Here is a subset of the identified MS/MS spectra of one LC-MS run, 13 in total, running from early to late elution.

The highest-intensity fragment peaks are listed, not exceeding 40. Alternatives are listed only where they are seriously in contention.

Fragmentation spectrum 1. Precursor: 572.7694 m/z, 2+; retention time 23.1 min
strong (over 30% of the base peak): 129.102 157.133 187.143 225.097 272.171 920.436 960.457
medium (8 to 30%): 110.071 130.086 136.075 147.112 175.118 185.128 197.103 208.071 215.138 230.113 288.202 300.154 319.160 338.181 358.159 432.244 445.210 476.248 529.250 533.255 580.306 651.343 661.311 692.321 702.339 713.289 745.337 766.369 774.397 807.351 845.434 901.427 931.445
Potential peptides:
1. SHIDEMIGDK, almost certain
Modifications: none | Calculated monoisotopic mass: 1143.5230 Da
Ion assignments: 110.071 (imm(H)), 129.102 (y1-H2O), 130.086 (y1-NH3), 147.112 (y1), 197.103 (a2), 225.097 (b2), 319.160 (y3), 338.181 (b3), 358.159 (int(IDE)), 432.244 (y4), 529.250 (y9++), 692.321 (y6), 713.289 (b6), 807.351 (y7), 920.436 (y8)

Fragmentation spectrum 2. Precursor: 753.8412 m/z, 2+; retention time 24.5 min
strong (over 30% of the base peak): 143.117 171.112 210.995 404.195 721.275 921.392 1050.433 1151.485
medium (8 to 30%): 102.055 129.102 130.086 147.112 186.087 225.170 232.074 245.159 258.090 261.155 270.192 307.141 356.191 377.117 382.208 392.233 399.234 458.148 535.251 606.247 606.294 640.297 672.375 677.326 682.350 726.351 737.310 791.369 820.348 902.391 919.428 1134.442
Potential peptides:
1. GLGQTETVDSDPC(+57.02)K, almost certain
Modifications: carbamidomethylation on C13 | Calculated monoisotopic mass: 1505.6668 Da
Ion assignments: 102.055 (imm(E)), 129.102 (y1-H2O), 130.086 (y1-NH3), 143.117 (a2), 147.112 (y1), 171.112 (b2), 186.087 (int(GQ)), 258.090 (int(PC(+57.02))), 307.141 (y2), 356.191 (b4), 404.195 (y3), 606.247 (y5), 721.275 (y6), 820.348 (y7), 921.392 (y8), 1050.433 (y9), 1151.485 (y10)

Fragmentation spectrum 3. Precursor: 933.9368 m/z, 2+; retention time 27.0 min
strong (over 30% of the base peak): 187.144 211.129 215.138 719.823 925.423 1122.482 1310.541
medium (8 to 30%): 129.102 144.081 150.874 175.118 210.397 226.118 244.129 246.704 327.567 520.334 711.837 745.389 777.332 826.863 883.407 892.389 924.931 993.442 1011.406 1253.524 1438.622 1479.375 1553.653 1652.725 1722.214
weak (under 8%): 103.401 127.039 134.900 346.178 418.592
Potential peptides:
1. TLVDKGMETC(+57.02)NNEVTR, almost certain
Modifications: carbamidomethylation on C10 | Calculated monoisotopic mass: 1865.8611 Da
Ion assignments: 175.118 (y1), 187.144 (a2), 215.138 (b2), 244.129 (int(DK)), 719.823 (y12++), 745.389 (b7), 777.332 (y13++), 826.863 (y14++), 883.407 (y15++), 892.389 (y7), 924.931 (prec-H2O++), 925.423 (prec-NH3++), 993.442 (y8), 1122.482 (y9), 1253.524 (y10), 1310.541 (y11), 1438.622 (y12), 1553.653 (y13), 1652.725 (y14)

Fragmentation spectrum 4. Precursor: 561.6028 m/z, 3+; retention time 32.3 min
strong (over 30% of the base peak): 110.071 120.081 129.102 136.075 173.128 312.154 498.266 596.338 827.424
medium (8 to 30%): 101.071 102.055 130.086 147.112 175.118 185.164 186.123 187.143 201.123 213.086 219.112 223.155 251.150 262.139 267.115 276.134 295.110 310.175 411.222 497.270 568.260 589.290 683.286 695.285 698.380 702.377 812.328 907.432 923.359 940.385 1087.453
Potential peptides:
1. GKPDVVFQEDEEYK, almost certain
Modifications: none | Calculated monoisotopic mass: 1681.7835 Da
Ion assignments: 101.071 (imm(Q)), 102.055 (imm(E)), 120.081 (imm(F)), 129.102 (y1-H2O), 130.086 (y1-NH3), 136.075 (imm(Y)), 147.112 (y1), 186.123 (b2), 213.086 (int(PD)), 276.134 (int(FQ)), 310.175 (y2), 312.154 (int(PDV)), 411.222 (int(PDVV)), 497.270 (b5), 568.260 (y4), 596.338 (b6), 683.286 (y5), 812.328 (y6), 923.359 (y7-NH3), 940.385 (y7), 1087.453 (y8)

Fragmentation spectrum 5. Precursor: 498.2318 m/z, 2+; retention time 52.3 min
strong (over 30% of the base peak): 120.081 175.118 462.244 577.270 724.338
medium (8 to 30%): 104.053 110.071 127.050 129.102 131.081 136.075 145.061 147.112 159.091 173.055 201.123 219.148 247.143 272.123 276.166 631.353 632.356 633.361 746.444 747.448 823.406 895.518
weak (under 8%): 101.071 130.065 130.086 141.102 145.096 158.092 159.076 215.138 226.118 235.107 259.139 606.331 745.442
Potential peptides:
1. GDVFDWTR, almost certain
Modifications: none | Calculated monoisotopic mass: 994.4508 Da
Ion assignments: 120.081 (imm(F)), 145.061 (a2), 158.092 (y1-NH3), 159.091 (imm(W)), 173.055 (b2), 175.118 (y1), 219.148 (int(VF-CO)), 247.143 (int(VF)), 259.139 (y2-NH3), 272.123 (b3), 276.166 (y2), 462.244 (y3), 577.270 (y4), 724.338 (y5), 823.406 (y6)

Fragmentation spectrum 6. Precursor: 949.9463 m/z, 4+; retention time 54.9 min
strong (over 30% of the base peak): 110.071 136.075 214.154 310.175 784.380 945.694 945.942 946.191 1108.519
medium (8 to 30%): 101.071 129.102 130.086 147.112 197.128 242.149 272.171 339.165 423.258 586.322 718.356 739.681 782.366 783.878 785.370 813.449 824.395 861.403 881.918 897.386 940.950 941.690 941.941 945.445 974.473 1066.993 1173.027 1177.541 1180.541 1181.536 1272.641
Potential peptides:
1. QIDNPNYKGEWVHPEIDNPDYSEDKNLYLYK, highly likely
Modifications: none | Calculated monoisotopic mass: 3795.7693 Da
Ion assignments: 101.071 (a1), 110.071 (imm(H)), 129.102 (y1-H2O), 130.086 (y1-NH3), 136.075 (imm(Y)), 147.112 (y1), 214.154 (a2), 242.149 (b2), 310.175 (y2), 339.165 (b3-H2O), 423.258 (y3), 586.322 (y4), 718.356 (y11++), 782.366 (b13-H2O++), 813.449 (y6), 824.395 (y13++), 945.445 (prec-H2O++++), 945.694 (prec-NH3++++), 945.942 (prec-NH3++++ isotope), 946.191 (prec-NH3++++ 2nd isotope), 1066.993 (b18-NH3++), 1108.519 (y18++), 1173.027 (b20-NH3++), 1181.536 (b20++), 1272.641 (y10)

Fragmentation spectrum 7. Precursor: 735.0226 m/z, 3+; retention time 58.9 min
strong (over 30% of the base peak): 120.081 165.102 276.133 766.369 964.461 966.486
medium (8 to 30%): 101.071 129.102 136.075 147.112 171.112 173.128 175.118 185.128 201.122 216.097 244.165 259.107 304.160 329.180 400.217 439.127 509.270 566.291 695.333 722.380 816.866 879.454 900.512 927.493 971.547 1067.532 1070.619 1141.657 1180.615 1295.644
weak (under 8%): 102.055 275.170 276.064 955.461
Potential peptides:
1. FQSSNSEKDLTSLAEYVER, almost certain
Modifications: none | Calculated monoisotopic mass: 2202.0441 Da
Ion assignments: 101.071 (imm(Q)), 102.055 (imm(E)), 120.081 (imm(F)), 136.075 (imm(Y)), 173.128 (int(SL-CO)), 175.118 (y1), 185.128 (int(LA)), 201.122 (int(SL)), 259.107 (b2-NH3), 276.133 (b2), 304.160 (y2), 566.291 (y4), 695.333 (y5), 766.369 (y6), 879.454 (y7), 955.461 (y17-H2O++), 964.461 (y17++), 966.486 (y8), 1067.532 (y9), 1180.615 (y10), 1295.644 (y11)
Apparently also in the isolation window: SQIAVAAAQELLQK (2+, m/z 735.42): 147.112 (y1), 216.097 (b2), 275.170 (y2), 329.180 (b3), 400.217 (b4), 900.512 (y8), 971.547 (y9), 1070.619 (y10), 1141.657 (y11)

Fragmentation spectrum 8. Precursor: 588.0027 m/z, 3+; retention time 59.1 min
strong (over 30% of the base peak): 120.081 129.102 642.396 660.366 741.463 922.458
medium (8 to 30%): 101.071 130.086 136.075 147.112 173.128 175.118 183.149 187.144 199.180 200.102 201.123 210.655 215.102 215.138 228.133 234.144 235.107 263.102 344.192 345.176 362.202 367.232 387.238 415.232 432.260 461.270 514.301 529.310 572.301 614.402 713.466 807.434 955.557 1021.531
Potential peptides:
1. KVFGPIVVDFAQVQSK, almost certain
Modifications: none | Calculated monoisotopic mass: 1760.9825 Da
Ion assignments: 101.071 (imm(Q)), 120.081 (imm(F)), 129.102 (y1-H2O), 130.086 (y1-NH3), 147.112 (y1), 200.102 (int(AQ)), 215.102 (int(VD)), 228.133 (int(QV)), 234.144 (y2), 235.107 (int(DF-CO)), 263.102 (int(DF)), 344.192 (y3-H2O), 345.176 (y3-NH3), 362.202 (y3), 367.232 (int(GPIV)), 415.232 (b4-NH3), 432.260 (b4), 461.270 (y4), 529.310 (b5), 572.301 (y5-NH3), 614.402 (a6), 642.396 (b6), 660.366 (y6), 713.466 (a7), 741.463 (b7), 807.434 (y7), 922.458 (y8), 955.557 (b9), 1021.531 (y9)

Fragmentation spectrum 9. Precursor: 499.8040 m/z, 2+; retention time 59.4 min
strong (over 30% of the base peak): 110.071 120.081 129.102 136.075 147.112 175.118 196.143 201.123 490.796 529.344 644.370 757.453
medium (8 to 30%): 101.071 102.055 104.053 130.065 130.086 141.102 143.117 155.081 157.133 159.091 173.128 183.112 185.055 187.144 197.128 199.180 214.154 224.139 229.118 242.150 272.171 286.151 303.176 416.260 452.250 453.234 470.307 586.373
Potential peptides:
1. QLLDLLQR, almost certain
Modifications: none | Calculated monoisotopic mass: 997.5920 Da
Ion assignments: 101.071 (a1), 175.118 (y1), 214.154 (a2), 224.139 (b2-H2O), 242.150 (b2), 286.151 (y2-NH3), 303.176 (y2), 416.260 (y3), 452.250 (b4-H2O), 453.234 (b4-NH3), 490.796 (prec-H2O++), 529.344 (y4), 644.370 (y5), 757.453 (y6)

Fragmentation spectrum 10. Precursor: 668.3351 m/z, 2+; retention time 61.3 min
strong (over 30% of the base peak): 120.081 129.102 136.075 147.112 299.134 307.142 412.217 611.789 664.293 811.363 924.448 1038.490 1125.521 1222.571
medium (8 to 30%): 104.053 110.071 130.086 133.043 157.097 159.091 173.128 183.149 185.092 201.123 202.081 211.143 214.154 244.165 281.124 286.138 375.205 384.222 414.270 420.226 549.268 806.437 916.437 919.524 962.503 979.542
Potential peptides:
1. IPSNLFDELC(+57.02)K, almost certain
Modifications: carbamidomethylation on C10 | Calculated monoisotopic mass: 1334.6540 Da
Ion assignments: 120.081 (imm(F)), 129.102 (y1-H2O), 130.086 (y1-NH3), 133.043 (imm(C(cam))), 147.112 (y1), 157.097 (int(PS-CO)), 183.149 (a2), 185.092 (int(PS)), 202.081 (int(SN)), 211.143 (b2), 281.124 (int(PSN-H2O)), 299.134 (int(PSN)), 307.142 (y2), 384.222 (a4), 412.217 (b4), 420.226 (y3), 549.268 (y4), 611.789 (y10++), 664.293 (y5), 811.363 (y6), 916.437 (b8), 924.448 (y7), 1038.490 (y8), 1125.521 (y9), 1222.571 (y10)

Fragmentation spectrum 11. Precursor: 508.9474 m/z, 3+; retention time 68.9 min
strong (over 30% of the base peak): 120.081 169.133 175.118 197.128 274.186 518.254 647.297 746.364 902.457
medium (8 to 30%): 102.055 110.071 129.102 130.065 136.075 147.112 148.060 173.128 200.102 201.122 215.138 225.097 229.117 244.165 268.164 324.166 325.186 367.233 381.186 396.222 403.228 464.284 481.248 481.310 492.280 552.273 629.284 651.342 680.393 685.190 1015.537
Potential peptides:
1. EIAPVLGVVEDEVR, almost certain
Modifications: none | Calculated monoisotopic mass: 1523.8195 Da
Ion assignments: 102.055 (a1), 169.133 (int(PV-CO)), 175.118 (y1), 197.128 (int(PV)), 201.122 (int(VE-CO)), 215.138 (a2), 229.117 (int(VE)), 268.164 (int(APV)), 274.186 (y2), 367.233 (int(PVLG)), 403.228 (y3), 492.280 (b5-H2O), 518.254 (y4), 629.284 (y5-H2O), 647.297 (y5), 680.393 (b7), 746.364 (y6), 902.457 (y8), 1015.537 (y9)

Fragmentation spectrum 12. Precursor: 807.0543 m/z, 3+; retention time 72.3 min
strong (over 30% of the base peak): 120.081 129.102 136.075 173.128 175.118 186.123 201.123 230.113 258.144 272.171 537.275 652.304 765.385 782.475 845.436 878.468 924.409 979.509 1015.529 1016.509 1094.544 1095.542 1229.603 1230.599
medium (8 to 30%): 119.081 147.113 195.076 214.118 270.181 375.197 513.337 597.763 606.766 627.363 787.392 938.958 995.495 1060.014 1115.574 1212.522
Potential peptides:
1. MQALHVTDDNSLDTLLDQSFR, highly likely
Modifications: none | Calculated monoisotopic mass: 2418.1485 Da
Ion assignments: 120.081 (imm(F)), 175.118 (y1), 537.275 (y4), 597.763 (b11-H2O++), 606.766 (b11++), 652.304 (y5), 765.385 (y6), 878.468 (y7), 979.509 (y8), 1094.544 (y9), 1212.522 (b11)

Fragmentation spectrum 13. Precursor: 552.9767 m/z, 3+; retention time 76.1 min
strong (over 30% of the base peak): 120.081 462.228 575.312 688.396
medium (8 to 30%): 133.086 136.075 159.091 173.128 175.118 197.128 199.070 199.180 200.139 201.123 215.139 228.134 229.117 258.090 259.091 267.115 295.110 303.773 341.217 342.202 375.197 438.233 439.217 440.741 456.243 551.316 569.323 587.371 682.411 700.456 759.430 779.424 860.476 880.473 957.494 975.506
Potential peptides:
1. QVLDILDTALLSAER, almost certain
Modifications: none | Calculated monoisotopic mass: 1655.9094 Da
Ion assignments: 173.128 (int(LS-CO)), 175.118 (y1), 200.139 (a2), 201.123 (int(LS)), 228.134 (b2), 229.117 (int(LD)), 341.217 (b3), 342.202 (int(LDI)), 375.197 (y3), 438.233 (b4-H2O), 439.217 (b4-NH3), 456.243 (b4), 462.228 (y4), 551.316 (b5-H2O), 569.323 (b5), 575.312 (y5), 682.411 (b6), 688.396 (y6), 759.430 (y7), 779.424 (b7-H2O), 860.476 (y8), 880.473 (b8-H2O), 957.494 (y9-H2O), 975.506 (y9)

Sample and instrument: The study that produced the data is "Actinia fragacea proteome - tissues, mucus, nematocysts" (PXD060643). The material is from Actinia fragacea. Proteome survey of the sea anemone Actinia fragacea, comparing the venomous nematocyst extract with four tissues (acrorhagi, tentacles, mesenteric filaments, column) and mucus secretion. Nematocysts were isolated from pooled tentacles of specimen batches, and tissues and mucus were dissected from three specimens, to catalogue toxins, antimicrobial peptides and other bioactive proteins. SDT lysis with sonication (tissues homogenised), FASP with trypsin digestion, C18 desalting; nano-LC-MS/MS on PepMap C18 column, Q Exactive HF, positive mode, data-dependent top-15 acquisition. Sample conditions: material: nematocysts; extract: SDT buffer protein extract, trypsin digest. The peptides come from proteins digested with trypsin. Run on Q Exactive HF.